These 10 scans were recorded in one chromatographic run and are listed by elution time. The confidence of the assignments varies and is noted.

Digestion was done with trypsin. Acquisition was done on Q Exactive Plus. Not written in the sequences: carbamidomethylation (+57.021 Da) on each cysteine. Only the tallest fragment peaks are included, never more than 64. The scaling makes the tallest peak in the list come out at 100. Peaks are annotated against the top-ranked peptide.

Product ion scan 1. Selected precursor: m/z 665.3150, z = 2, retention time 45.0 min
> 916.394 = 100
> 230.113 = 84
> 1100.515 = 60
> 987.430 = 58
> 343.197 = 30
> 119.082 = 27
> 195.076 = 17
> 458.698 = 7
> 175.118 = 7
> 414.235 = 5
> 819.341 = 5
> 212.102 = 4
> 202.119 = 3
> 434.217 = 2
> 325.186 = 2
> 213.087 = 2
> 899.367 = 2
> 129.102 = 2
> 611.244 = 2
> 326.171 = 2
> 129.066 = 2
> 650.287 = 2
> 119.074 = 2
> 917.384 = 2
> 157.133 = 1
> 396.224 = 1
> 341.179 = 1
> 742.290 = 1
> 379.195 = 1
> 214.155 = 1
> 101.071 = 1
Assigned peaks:
| m/z | ion |
|---|---|
| 175.118 | y1+ |
| 819.341 | y6+ |
| 916.394 | y7+ |
| 458.698 | y7++ |
| 987.430 | y8+ |
| 1100.515 | y9+ |
| 230.113 | b2+ |
| 343.197 | b3+ |
| 414.235 | b4+ |
| 899.367 | y7-NH3+ |
| 212.102 | b2-H2O+ |
| 213.087 | b2-NH3+ |
| 325.186 | b3-H2O+ |
| 326.171 | b3-NH3+ |
| 396.224 | b4-H2O+ |
| 202.119 | a2+ |
| 101.071 | imm Q |
Best hit: TQLAPH[Oxidation]SEQM[Oxidation]R [0.60]; or TQLAP[Oxidation]H[Oxidation]SEQMR [0.10]
Same sequence; the site is what is uncertain.

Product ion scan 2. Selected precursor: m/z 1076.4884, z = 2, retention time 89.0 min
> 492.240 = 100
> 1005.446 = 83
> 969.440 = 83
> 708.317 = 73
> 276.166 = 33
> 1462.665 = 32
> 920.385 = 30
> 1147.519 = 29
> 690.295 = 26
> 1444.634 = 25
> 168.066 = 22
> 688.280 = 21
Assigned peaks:
| m/z | ion |
|---|---|
| 276.166 | y2+ |
| 492.240 | y4+ |
| 708.317 | y6+ |
| 920.385 | y8+ |
| 1147.519 | y10+ |
| 1462.665 | y13+ |
| 690.295 | b7+ |
| 1005.446 | b10+ |
| 1444.634 | b14+ |
Best hit: VDVPAADLSDQVPDTDSETR + a sodium ion in place of a proton (+21.982 Da) (site open) [0.40]

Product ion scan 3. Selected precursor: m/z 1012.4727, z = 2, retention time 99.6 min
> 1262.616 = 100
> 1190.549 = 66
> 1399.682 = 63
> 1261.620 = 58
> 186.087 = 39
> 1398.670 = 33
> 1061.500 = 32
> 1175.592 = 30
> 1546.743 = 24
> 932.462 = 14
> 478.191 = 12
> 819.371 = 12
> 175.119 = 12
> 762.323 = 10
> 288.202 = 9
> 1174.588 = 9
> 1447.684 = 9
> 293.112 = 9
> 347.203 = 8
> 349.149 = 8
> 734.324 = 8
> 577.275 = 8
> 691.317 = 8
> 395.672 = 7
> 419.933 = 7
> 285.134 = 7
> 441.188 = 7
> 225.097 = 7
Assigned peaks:
| m/z | ion |
|---|---|
| 175.119 | y1+ |
| 288.202 | y2+ |
| 577.275 | y4+ |
| 691.317 | y5+ |
| 819.371 | y6+ |
| 932.462 | y7+ |
| 1061.500 | y8+ |
| 1174.588 | y9+ |
| 1261.620 | y10+ |
| 1398.670 | y11+ |
| 186.087 | b2+ |
| 349.149 | b3+ |
| 478.191 | b4+ |
| 762.323 | b6+ |
| 734.324 | a6+ |
| 225.097 | int(HS) |
| 285.134 | int(FH) |
| 293.112 | int(YE) |
| 1175.592 | y9+ M+1 |
| 1262.616 | y10+ M+1 |
| 1399.682 | y11+ M+1 |
Best hit: GQYEFHSLEIQNCELR at M+1 [0.99]

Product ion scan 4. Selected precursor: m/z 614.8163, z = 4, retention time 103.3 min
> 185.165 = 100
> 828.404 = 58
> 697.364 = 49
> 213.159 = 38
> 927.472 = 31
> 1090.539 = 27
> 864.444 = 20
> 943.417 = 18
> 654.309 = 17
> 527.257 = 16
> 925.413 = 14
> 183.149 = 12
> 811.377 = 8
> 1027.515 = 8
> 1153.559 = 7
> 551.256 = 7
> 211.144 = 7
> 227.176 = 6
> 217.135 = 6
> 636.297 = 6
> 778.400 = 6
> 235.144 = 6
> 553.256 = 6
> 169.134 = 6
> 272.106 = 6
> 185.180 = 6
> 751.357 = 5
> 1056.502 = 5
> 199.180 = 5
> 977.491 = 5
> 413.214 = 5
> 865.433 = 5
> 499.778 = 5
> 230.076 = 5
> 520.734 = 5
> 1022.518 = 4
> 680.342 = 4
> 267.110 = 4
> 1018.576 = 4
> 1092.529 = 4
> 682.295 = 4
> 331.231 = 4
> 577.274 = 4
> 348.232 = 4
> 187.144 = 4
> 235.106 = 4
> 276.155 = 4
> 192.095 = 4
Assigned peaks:
| m/z | ion |
|---|---|
| 276.155 | y2+ |
| 413.214 | y3+ |
| 527.257 | y4+ |
| 697.364 | y6+ |
| 828.404 | y7+ |
| 927.472 | y8+ |
| 1090.539 | y9+ |
| 977.491 | y17++ |
| 213.159 | b2+ |
| 680.342 | y6-NH3+ |
| 811.377 | y7-NH3+ |
| 185.165 | a2+ |
| 183.149 | int(PI-CO) |
| 211.144 | int(PI) |
| 267.110 | int(HE) |
| 654.309 | int(PPKDDT) |
Best hit: VIMSAPPKDDTPIYVMGINHEK at M+1 [0.90]

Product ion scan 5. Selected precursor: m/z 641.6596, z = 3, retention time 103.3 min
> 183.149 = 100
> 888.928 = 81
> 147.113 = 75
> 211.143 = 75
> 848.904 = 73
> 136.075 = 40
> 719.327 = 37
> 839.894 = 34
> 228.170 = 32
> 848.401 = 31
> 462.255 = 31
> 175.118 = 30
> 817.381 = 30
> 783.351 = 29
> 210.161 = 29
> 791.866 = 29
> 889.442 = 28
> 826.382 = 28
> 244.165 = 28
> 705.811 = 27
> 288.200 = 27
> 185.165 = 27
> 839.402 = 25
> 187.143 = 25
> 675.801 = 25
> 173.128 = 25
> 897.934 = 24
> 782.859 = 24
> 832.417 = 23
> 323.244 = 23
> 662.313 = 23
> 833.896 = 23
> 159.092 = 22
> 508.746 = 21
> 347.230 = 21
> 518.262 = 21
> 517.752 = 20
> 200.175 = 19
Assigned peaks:
| m/z | ion |
|---|---|
| 147.113 | y1+ |
| 347.230 | y3+ |
| 462.255 | y4+ |
| 705.811 | y12++ |
| 791.866 | y14++ |
| 848.401 | y15++ |
| 897.934 | y16++ |
| 228.170 | b2+ |
| 888.928 | b16++ |
| 782.859 | y14-H2O++ |
| 783.351 | y14-NH3++ |
| 839.402 | y15-H2O++ |
| 839.894 | y15-NH3++ |
| 210.161 | b2-H2O+ |
| 211.143 | b2-NH3+ |
| 323.244 | b3-H2O+ |
| 200.175 | a2+ |
Best hit: KVITAFNDGLNHLDSLK + a calcium ion in place of two protons (+37.947 Da) (site open) [0.40]

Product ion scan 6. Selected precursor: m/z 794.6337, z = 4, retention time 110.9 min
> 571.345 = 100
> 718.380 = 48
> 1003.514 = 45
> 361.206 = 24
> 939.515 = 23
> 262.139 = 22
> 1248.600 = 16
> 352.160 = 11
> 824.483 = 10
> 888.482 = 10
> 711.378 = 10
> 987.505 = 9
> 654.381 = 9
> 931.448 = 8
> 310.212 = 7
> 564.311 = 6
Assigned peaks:
| m/z | ion |
|---|---|
| 262.139 | y2+ |
| 361.206 | y3+ |
| 571.345 | y5+ |
| 718.380 | y6+ |
| 888.482 | y8+ |
| 1003.514 | y9+ |
| 564.311 | b5+ |
| 711.378 | b6+ |
| 1248.600 | b11+ |
| 654.381 | y6-CH4SO+ |
| 824.483 | y8-CH4SO+ |
| 939.515 | y9-CH4SO+ |
| 310.212 | int(PIV) |
| 352.160 | int(VDH) |
Best hit: VLVDHFGYTTDGKHEQDMVN[Deamidated]GIM[Oxidation]PIVDK [0.90]

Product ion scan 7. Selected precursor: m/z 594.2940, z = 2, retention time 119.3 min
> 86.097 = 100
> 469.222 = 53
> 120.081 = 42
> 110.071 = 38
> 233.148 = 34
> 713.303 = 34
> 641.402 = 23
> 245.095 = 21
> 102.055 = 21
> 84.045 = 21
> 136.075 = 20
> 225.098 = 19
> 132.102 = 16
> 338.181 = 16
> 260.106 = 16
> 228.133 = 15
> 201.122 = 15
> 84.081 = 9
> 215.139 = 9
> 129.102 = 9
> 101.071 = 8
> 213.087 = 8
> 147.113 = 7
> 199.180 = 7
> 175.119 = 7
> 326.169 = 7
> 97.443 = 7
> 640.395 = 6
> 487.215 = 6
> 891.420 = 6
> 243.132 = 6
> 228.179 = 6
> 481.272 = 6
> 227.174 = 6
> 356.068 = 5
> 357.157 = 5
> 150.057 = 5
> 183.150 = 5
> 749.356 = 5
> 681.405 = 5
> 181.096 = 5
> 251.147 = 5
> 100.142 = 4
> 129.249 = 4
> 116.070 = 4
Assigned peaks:
| m/z | ion |
|---|---|
| 132.102 | y1+ |
| 233.148 | y2+ |
| 225.098 | b2+ |
| 338.181 | b3+ |
| 469.222 | b4+ |
| 713.303 | b6+ |
| 357.157 | b6++ |
| 215.139 | y2-H2O+ |
| 201.122 | int(SL) |
| 243.132 | int(LE) |
| 245.095 | int(PM[Oxidation]) |
| 84.045 | imm E-H2O |
| 86.097 | imm L/I |
| 102.055 | imm E |
| 110.071 | imm H |
Best hit: HSLMPM[Oxidation]LETL [0.95]

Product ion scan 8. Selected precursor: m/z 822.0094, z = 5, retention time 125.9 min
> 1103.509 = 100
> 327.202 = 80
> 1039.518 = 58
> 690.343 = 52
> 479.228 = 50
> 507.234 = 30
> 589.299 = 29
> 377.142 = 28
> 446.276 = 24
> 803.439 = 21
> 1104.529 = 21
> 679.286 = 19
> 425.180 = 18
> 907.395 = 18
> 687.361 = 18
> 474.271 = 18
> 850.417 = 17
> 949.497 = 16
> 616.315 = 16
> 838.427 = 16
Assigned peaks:
| m/z | ion |
|---|---|
| 507.234 | y4+ |
| 679.286 | y6+ |
| 907.395 | y8+ |
| 1103.509 | y10+ |
| 616.315 | y11++ |
| 425.180 | b3+ |
| 1039.518 | y10-CH4SO+ |
| 949.497 | b17-NH3++ |
| 327.202 | int(TKP) |
Best hit: YNFVTPLTHMVVTKPEGQEQFQVAEKPVEVGDGM[Oxidation]QR at M+1 [0.60]

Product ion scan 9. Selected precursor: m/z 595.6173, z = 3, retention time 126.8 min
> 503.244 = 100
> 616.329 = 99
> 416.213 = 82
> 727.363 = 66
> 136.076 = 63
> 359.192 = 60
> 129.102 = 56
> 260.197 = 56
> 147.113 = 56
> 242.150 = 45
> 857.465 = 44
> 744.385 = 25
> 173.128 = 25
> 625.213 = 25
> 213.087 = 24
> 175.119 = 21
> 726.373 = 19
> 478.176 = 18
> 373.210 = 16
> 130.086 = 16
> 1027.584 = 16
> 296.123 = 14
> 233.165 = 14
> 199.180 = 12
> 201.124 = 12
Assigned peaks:
| m/z | ion |
|---|---|
| 147.113 | y1+ |
| 359.192 | y3+ |
| 416.213 | y4+ |
| 503.244 | y5+ |
| 616.329 | y6+ |
| 744.385 | y7+ |
| 857.465 | y8+ |
| 1027.584 | y10+ |
| 478.176 | b4+ |
| 625.213 | b5+ |
| 129.102 | y1-H2O+ |
| 130.086 | y1-NH3+ |
| 726.373 | y7-H2O+ |
| 727.363 | y7-NH3+ |
| 173.128 | int(LS-CO) |
| 201.124 | int(LS) |
| 213.087 | int(PD) |
| 242.150 | int(LQ) |
Best hit: MTMNM[Oxidation]MGLLQLSGPDK at M+2 [0.55]; or MTM[Oxidation]NMMGLLQLSGPDK at M+2 [0.20]; or M[Oxidation]TMNMMGLLQLSGPDK at M+2 [0.15]; or MTMNMM[Oxidation]GLLQLSGPDK at M+2 [0.05]
Same sequence; the site is what is uncertain.

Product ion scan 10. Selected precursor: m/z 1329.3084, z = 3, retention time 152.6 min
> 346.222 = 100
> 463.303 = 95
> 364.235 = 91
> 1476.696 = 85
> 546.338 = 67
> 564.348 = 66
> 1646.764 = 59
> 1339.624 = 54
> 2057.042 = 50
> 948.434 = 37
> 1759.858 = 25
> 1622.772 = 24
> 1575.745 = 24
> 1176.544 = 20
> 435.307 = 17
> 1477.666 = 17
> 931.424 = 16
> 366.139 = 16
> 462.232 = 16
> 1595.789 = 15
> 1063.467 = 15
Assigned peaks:
| m/z | ion |
|---|---|
| 462.232 | y3+ |
| 948.434 | y7+ |
| 1063.467 | y8+ |
| 1176.544 | y9+ |
| 1339.624 | y10+ |
| 1476.696 | y11+ |
| 1575.745 | y12+ |
| 1646.764 | y13+ |
| 1759.858 | y14+ |
| 2057.042 | y17+ |
| 364.235 | b3+ |
| 463.303 | b4+ |
| 564.348 | b5+ |
| 931.424 | y7-NH3+ |
| 346.222 | b3-H2O+ |
| 546.338 | b5-H2O+ |
| 435.307 | a4+ |
Best hit: HLIVTPAGCGEQN[Deamidated]M[Oxidation]IGMTPTVIAVHYLDQTEQWEK at M+2 [0.35]; or HLIVTPAGCGEQNM[Oxidation]IGMTPTVIAVHYLDQTEQWEK at M+3 [0.30]; or HLIVTPAGCGEQNMIGM[Oxidation]TPTVIAVHYLDQTEQWEK at M+3 [0.15]; or HLIVTPAGCGEQ[Deamidated]NM[Oxidation]IGMTPTVIAVHYLDQTEQWEK at M+2 [0.10]